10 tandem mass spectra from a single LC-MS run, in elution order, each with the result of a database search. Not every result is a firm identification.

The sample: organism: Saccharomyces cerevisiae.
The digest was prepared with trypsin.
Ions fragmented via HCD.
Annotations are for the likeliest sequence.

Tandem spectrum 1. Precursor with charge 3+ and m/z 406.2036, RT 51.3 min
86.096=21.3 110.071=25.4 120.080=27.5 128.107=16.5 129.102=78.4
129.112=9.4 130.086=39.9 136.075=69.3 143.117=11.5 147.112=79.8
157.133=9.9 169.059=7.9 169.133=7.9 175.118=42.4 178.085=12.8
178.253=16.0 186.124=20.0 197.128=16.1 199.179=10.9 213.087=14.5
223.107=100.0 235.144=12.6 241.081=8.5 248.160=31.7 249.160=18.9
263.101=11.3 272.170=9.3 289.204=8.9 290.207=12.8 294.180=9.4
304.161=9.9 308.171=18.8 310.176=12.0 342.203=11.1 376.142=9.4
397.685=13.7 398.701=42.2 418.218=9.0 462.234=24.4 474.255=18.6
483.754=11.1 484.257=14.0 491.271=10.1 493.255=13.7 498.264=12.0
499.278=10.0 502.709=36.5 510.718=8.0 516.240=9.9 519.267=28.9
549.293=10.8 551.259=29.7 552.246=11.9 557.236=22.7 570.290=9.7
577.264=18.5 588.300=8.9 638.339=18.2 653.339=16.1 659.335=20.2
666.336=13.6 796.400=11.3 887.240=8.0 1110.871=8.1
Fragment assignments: 147.112 = y1; 248.160 = y2; 474.255 = y4; 588.300 = y5; 659.335 = y6; 796.400 = y7; 398.701 = y7++; 483.754 = y9++; 129.102 = y1-H2O; 130.086 = y1-NH3; 570.290 = y5-H2O; 223.107 = a2; 308.171 = internal GLH; 86.096 = immonium L/I; 110.071 = immonium H; 136.075 = immonium Y
Best hit: SYGLHANPETK
ID confidence: 0.99
Precursor error: +0.5 ppm
Matched intensity: 45%

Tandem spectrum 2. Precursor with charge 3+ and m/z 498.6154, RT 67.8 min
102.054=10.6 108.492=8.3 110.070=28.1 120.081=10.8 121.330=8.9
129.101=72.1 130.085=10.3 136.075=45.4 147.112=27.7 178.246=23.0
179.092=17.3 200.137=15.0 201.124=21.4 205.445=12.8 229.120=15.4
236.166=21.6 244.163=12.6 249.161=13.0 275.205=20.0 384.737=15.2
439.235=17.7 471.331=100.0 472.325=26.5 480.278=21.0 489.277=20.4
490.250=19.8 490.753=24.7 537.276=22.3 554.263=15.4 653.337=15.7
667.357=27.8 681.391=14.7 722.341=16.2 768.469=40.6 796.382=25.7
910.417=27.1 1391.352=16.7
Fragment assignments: 147.112 = y1; 275.205 = y2; 471.331 = y4; 236.166 = y4++; 439.235 = b4; 554.263 = b5; 796.382 = b7; 910.417 = b8; 129.101 = y1-H2O; 130.085 = y1-NH3; 102.054 = immonium E; 110.070 = immonium H
Best hit: STHLDLENIPVKK
ID confidence: 0.99
Precursor error: -0.4 ppm
Matched intensity: 44%

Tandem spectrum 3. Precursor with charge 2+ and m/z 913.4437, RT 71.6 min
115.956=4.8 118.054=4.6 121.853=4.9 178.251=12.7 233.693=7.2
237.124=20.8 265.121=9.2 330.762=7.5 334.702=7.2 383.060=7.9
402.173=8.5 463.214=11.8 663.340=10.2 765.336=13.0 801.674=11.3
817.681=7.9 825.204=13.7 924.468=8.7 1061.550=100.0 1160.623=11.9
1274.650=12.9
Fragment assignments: 463.214 = y4; 663.340 = y6; 1061.550 = y10; 1160.623 = y11; 1274.650 = y12; 265.121 = b2; 765.336 = b7; 237.124 = a2
Best hit: TYSAENVPLTSTVSNDK
ID confidence: 0.90
Precursor error: -0.7 ppm
Matched intensity: 64%

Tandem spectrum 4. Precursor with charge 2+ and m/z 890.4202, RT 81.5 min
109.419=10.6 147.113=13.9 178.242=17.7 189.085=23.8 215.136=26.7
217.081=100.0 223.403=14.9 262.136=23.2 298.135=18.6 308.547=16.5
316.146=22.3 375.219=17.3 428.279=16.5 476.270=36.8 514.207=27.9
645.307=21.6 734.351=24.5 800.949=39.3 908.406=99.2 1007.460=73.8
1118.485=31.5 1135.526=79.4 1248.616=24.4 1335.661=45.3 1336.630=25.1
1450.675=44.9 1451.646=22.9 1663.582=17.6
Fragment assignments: 147.113 = y1; 262.136 = y2; 375.219 = y3; 476.270 = y4; 734.351 = y6; 908.406 = y7; 1007.460 = y8; 1135.526 = y9; 1248.616 = y10; 1335.661 = y11; 1450.675 = y12; 217.081 = b2; 645.307 = b6; 1118.485 = y9-NH3; 514.207 = b5-H2O; 189.085 = a2; 215.136 = internal TI
Best hit: SEIDSLQVC[+71.0371]EETIDK
ID confidence: 0.90

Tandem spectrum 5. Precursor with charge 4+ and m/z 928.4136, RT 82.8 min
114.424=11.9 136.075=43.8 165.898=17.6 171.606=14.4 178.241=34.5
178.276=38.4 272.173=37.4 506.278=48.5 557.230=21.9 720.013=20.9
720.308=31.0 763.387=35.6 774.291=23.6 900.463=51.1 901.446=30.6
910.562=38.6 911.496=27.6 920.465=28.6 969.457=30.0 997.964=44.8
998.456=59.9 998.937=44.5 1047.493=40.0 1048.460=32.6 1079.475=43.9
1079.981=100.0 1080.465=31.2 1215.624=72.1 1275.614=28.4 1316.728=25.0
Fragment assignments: 272.173 = y2; 506.278 = y4; 763.387 = y6; 1275.614 = y10; 969.457 = y15++; 997.964 = y16++; 1079.475 = y17++; 998.456 = y8-NH3; 1047.493 = y17-CH4SO++; 774.291 = b7-NH3; 136.075 = immonium Y; 1079.981 = y17++ isotope
Best hit: LSENEAM[+15.9949]IYTNDGVYGNM[+15.9949]NC[+71.0371]ILFDHQEPHPR
ID confidence: 0.60

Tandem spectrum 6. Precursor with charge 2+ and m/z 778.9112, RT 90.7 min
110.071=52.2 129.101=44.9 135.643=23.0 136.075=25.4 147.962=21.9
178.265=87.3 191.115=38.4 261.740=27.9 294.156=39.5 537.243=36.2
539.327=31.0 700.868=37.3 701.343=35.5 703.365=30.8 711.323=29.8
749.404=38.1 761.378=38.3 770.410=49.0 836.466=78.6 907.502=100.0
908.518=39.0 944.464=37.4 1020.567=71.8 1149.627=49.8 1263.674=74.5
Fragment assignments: 836.466 = y7; 907.502 = y8; 1149.627 = y10; 1263.674 = y11; 700.868 = y12++; 294.156 = b3; 537.243 = b5; 129.101 = a2; 110.071 = immonium H
Best hit: VGHNELASLNLFSR
ID confidence: 0.90
Precursor error: -1.8 ppm
Matched intensity: 45%

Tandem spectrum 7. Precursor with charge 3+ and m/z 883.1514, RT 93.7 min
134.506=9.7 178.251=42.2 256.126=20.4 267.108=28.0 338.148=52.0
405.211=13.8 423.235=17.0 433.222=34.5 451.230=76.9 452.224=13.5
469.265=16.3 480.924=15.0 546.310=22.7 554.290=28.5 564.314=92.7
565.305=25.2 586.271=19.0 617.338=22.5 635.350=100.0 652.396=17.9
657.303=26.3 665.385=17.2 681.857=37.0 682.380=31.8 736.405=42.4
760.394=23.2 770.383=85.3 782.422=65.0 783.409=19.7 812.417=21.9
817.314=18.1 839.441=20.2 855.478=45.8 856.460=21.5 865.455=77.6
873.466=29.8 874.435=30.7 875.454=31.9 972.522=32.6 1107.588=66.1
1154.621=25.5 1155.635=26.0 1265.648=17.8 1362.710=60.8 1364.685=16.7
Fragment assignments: 652.396 = y5; 1107.588 = y9; 554.290 = y9++; 1265.648 = y11; 1362.710 = y12; 681.857 = y12++; 405.211 = b3; 873.466 = b7; 972.522 = b8; 865.455 = y7-NH3; 433.222 = y7-NH3++; 1154.621 = b10-H2O; 1155.635 = b10-NH3; 256.126 = internal PGT
Best hit: LYQFHAIVVTLPGTPQTEHLINR
ID confidence: 0.90
Precursor error: +1.6 ppm
Matched intensity: 31%

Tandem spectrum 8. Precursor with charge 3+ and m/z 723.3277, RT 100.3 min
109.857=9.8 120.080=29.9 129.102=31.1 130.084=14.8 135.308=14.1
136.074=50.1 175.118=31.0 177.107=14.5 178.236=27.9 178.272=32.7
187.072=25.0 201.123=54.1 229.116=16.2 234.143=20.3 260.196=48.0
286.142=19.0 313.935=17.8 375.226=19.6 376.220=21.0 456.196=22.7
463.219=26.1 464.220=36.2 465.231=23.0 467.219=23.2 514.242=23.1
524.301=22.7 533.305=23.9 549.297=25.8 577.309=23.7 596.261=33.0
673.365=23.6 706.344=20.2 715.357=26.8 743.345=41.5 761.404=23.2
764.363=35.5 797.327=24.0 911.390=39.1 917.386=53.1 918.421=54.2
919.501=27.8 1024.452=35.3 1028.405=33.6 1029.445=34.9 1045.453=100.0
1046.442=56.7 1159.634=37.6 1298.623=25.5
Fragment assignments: 175.118 = y1; 467.219 = y3; 596.261 = y4; 743.345 = y5; 917.386 = y6; 1045.453 = y7; 229.116 = b2; 911.390 = b7; 456.196 = b7++; 1024.452 = b8; 1028.405 = y7-NH3; 201.123 = a2; 120.080 = immonium F; 136.074 = immonium Y
Best hit: DIDKYEM[+15.9949]LVQC[+71.0371]FEYER
ID confidence: 0.90

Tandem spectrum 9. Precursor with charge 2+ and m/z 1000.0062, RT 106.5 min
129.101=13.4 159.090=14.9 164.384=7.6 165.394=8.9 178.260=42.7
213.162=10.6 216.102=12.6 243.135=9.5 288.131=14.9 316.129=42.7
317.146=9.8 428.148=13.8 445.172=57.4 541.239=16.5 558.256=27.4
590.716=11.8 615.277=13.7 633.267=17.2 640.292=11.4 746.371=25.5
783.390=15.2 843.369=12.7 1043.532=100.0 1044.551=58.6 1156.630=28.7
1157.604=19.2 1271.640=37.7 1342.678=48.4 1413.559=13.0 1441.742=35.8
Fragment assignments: 746.371 = y6; 1043.532 = y9; 1156.630 = y10; 1271.640 = y11; 1342.678 = y12; 1441.742 = y13; 316.129 = b2; 445.172 = b3; 558.256 = b4; 129.101 = y1-H2O; 615.277 = y5-H2O; 288.131 = a2; 243.135 = internal EI; 159.090 = immonium W
Best hit: WEEIVADLPSLLQEDNK
ID confidence: 0.99
Precursor error: +1.6 ppm
Matched intensity: 63%

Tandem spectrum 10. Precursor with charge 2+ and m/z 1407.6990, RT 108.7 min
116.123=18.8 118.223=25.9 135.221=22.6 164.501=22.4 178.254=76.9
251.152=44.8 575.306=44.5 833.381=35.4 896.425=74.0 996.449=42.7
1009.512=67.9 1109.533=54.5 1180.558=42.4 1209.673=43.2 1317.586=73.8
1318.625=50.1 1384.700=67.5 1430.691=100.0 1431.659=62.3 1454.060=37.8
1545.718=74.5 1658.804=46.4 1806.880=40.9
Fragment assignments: 833.381 = y7; 996.449 = y8; 1109.533 = y9; 1180.558 = y10; 1430.691 = y12; 1545.718 = y13; 1658.804 = y14; 251.152 = b2; 896.425 = b8; 1009.512 = b9; 1384.700 = b12
Best hit: HLNMTVAELFLDIHAIYEEQQGSR
ID confidence: 0.90
Precursor error: +1.0 ppm
Matched intensity: 56%